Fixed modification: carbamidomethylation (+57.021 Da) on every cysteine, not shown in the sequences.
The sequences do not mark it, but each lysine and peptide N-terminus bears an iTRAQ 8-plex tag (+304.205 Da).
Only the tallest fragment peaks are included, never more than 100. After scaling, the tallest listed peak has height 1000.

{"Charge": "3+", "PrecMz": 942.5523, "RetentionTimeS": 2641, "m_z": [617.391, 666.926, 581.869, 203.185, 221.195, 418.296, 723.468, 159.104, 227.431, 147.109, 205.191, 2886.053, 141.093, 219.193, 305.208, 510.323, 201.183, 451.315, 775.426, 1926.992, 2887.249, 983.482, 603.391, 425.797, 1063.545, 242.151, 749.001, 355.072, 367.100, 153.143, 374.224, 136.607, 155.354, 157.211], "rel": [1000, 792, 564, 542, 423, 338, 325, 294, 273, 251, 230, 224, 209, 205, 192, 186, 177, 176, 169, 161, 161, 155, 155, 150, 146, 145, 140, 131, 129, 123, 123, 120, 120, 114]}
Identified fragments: y1 +K at 451.32, y6 at 983.48, b1 +L at 418.30, b2^2 +K at 425.80, b5^2 +SPQ at 581.87, b6^2 +A at 617.39, b7^2 +V at 666.93, b8^2 +L at 723.47, int. LQ at 242.15
Candidate: LKSPQAVLQLGVSNEDSK [90%]
Chemical formula: C103[13C]21H213N32[15N]3O38 | Theoretical neutral mass: 2824.6426 Da | Mass error: -2.7 ppm | Explained intensity: 42% | Bond coverage: 8 of 17 | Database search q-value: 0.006 | Stretches of unproven order: S3-Q5, Q9-V12, S13-S17

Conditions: The sample is from Capra hircus. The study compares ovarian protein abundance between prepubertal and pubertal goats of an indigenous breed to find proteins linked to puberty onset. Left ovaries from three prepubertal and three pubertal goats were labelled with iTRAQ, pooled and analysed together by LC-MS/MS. Recorded for this sample: strain: Anhui white goat; material: ovary; itraq mix: prepubertal and pubertal ovaries. Digestion enzyme: trypsin. For these measurements the instrument was Q Exactive HF.